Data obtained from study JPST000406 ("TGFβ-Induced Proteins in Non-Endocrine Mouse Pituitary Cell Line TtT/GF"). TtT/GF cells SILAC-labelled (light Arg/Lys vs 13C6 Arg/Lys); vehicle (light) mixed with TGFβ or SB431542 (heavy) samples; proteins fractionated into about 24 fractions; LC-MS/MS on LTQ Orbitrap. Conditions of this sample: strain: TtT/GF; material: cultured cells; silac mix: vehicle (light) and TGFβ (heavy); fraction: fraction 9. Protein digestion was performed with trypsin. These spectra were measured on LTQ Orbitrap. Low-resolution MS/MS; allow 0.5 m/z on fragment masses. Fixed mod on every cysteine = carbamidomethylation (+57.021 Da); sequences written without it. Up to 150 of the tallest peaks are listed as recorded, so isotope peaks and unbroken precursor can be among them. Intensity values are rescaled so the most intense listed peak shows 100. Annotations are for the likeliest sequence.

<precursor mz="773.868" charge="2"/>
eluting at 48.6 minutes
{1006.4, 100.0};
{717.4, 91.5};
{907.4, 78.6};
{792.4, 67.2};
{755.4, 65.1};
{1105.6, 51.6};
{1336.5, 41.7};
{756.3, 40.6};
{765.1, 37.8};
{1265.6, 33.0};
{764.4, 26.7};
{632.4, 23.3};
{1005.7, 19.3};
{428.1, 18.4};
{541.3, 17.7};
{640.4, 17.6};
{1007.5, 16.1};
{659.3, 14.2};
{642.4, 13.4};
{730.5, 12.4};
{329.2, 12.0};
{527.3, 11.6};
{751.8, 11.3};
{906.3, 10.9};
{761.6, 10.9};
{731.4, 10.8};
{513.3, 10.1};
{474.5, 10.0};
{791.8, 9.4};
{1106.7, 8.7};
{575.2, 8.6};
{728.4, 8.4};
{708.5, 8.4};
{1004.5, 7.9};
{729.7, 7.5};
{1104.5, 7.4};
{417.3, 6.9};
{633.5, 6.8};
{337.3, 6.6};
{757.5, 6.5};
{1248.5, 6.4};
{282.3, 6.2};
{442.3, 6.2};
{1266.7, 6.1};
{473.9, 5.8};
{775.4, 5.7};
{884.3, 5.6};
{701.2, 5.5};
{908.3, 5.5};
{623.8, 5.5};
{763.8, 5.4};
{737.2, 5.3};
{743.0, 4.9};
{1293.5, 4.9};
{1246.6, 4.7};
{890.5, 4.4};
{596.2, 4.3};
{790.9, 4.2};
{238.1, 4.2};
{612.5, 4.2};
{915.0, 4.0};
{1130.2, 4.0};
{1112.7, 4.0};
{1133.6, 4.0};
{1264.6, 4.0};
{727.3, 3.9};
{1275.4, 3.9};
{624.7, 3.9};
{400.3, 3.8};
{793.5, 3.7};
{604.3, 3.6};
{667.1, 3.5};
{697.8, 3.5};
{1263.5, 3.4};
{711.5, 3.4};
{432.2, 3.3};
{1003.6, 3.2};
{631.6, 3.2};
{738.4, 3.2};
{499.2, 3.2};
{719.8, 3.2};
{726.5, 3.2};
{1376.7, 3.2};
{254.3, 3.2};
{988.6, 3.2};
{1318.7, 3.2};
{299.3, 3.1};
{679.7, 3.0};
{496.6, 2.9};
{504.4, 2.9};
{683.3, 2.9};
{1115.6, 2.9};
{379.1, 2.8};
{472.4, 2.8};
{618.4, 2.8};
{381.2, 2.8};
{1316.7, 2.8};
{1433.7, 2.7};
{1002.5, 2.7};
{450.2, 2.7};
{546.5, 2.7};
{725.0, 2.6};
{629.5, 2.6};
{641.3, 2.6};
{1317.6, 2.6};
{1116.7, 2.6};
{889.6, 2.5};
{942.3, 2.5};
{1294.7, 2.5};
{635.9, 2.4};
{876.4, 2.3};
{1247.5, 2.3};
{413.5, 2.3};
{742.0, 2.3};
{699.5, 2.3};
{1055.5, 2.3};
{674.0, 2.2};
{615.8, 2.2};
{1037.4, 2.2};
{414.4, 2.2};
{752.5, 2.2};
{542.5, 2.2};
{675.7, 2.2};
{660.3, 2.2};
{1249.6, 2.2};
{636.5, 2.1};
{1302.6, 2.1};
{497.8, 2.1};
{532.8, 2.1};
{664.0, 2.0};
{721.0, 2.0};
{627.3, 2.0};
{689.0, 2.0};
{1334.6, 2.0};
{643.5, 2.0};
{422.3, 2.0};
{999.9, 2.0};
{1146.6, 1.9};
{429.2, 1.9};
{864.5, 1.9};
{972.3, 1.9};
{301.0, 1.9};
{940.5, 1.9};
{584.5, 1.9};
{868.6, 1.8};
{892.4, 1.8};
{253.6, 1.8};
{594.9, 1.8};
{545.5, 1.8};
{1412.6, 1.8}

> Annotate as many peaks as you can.
417.3 = y3 +YTK[Label:13C(6)], 474.5 = y4 +G, 575.2 = y5 +T, 632.4 = y6 +G, 792.4 = y7 +C, 907.4 = y8 +D, 1006.4 = y9 +V, 1105.6 = y10 +V, 1265.6 = y11 +C, 1336.5 = y12 +A, 1433.7 = y13 +P, 717.4 = y13++, 282.3 = b3 +LPA, 442.3 = b4 +C, 541.3 = b5 +V, 640.4 = b6 +V, 755.4 = b7 +D, 1293.5 = b12, 1248.5 = y11-NH3, 708.5 = y13-H2O++, 1055.5 = b10-H2O, 1376.7 = b13-H2O, 513.3 = a5, 612.5 = a6, 765.1 = precursor-H2O++, 641.3 = b6 13C, 756.3 = b7 13C, 793.5 = y7 13C, 908.3 = y8 13C, 1007.5 = y9 13C, 1106.7 = y10 13C, 1249.6 = y11-NH3 13C, 1266.7 = y11 13C, 1294.7 = b12 13C

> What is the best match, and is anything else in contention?
LPACVVDCGTGYTK[Label:13C(6)] [99%]

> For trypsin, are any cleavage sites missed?
No missed cleavages.

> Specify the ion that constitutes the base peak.
m/z 1006.4 is identified as y9, representing the last 9 residues (VDCGTGYTK), charge 1+.

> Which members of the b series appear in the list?
b3, b4, b5, b6, b7 and b12.